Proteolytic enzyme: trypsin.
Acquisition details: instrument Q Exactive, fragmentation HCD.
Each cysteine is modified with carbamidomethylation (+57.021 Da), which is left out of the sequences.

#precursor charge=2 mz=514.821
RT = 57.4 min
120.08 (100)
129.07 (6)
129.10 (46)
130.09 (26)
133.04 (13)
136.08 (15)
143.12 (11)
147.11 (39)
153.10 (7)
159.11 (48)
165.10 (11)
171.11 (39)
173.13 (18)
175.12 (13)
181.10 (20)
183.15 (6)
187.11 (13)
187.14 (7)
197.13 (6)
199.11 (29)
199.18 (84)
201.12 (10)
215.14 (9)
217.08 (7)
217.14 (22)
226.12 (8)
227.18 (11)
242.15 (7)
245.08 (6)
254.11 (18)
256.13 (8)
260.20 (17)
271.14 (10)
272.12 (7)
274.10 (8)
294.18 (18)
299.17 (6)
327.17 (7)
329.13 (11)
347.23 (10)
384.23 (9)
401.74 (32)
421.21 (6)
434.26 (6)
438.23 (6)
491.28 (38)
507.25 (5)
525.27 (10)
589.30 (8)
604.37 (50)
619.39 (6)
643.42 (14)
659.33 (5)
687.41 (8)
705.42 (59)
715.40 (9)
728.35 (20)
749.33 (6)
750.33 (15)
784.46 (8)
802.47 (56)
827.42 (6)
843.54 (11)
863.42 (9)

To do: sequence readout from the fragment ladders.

The uncharged mass of the precursor at m/z 514.821 (2+) is 1027.627 Da.

The y ladder begins at 19.018 (water plus a proton) and is read from the C-terminus:
y1 147.11: +128.09 = K
y2 260.20: +113.09 = L/I
y3 347.23: +87.03 = S
y4 434.26: +87.03 = S
y5 491.28: +57.02 = G
y6 604.37: +113.09 = L/I
y7 705.42: +101.05 = T
y8 802.47: +97.05 = P
Step from the last y ion to MH+: 226.16 = tentatively L/I + L/I

Result: [226.16 Da]PTLGSSLK, incomplete where a mass is shown. L = Leu or Ile.

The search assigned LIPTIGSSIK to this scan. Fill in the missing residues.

- LI: calculated 226.168, observed 226.16
Total: 1027.628 Da calculated, 1027.627 Da from the precursor.

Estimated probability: 0.99
Assignments: 129.10 (y(1)-H2O) | 130.09 (y(1)-NH3) | 147.11 (y(1)) | 199.18 (a(2)) | 227.18 (b(2)) | 260.20 (y(2)) | 347.23 (y(3)) | 401.74 (y(8)++) | 434.26 (y(4)) | 491.28 (y(5)) | 604.37 (y(6)) | 705.42 (y(7)) | 784.46 (y(8)-H2O) | 802.47 (y(8))